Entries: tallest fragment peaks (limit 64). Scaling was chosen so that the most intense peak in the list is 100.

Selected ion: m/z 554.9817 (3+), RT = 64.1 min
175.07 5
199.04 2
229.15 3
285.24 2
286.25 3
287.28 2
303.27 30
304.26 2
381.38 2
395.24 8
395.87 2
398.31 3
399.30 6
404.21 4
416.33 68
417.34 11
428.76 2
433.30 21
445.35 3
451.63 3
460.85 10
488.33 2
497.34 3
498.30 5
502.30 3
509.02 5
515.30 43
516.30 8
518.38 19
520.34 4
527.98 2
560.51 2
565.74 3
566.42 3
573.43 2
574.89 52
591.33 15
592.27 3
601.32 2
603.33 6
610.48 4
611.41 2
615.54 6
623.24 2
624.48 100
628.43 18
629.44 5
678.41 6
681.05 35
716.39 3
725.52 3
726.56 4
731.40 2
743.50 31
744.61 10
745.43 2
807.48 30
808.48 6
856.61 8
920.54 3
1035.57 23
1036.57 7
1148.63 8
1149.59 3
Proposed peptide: (itraq8)-QSASELDLVLQR (confident, 99%)
Formula: C64[13C]7H123N20[15N]O24; Calculated mass: 1661.9255 Da; Bonds covered: 11 of 11; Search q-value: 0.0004; Residues whose order the peaks leave open: none
What each peak is: 624.48 [b9²⁺], 416.33 [y3], 574.89 [b8²⁺], 515.30 [y4], 681.05 [b10²⁺], 743.50 [y6], 303.27 [y2], 807.48 [b5], 1035.57 [b7], 433.30 [b1], 518.38 [b7²⁺], 628.43 [y5], 591.33 [b3], 417.34 [y3 13C], 460.85 [b6²⁺], 744.61 [y6 13C], 1148.63 [b8], 856.61 [y7], 516.30 [y4 13C], 1036.57 [b7 13C], 808.48 [b5 13C], 678.41 [b4], 399.30 [y3-NH3], 629.44 [y5 13C], 175.07 [y1], 498.30 [y4-NH3], 610.48 [y5-H2O], 520.34 [b2], 398.31 [y3-H2O], 502.30 [b2-H2O], 920.54 [b6], 1149.59 [b8 13C], 497.34 [y4-H2O], 592.27 [b3 13C], 285.24 [y2-H2O], 428.76 [y7²⁺]

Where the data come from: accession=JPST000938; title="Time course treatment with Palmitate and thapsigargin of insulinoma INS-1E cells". Sample organism: Rattus rattus. Experimental condition: material: INS-1E insulinoma cells; strain: INS-1E. Cleavage enzyme: trypsin. Data were collected with CID fragmentation on LTQ Orbitrap Velos. Fragment tolerance: 0.5 m/z.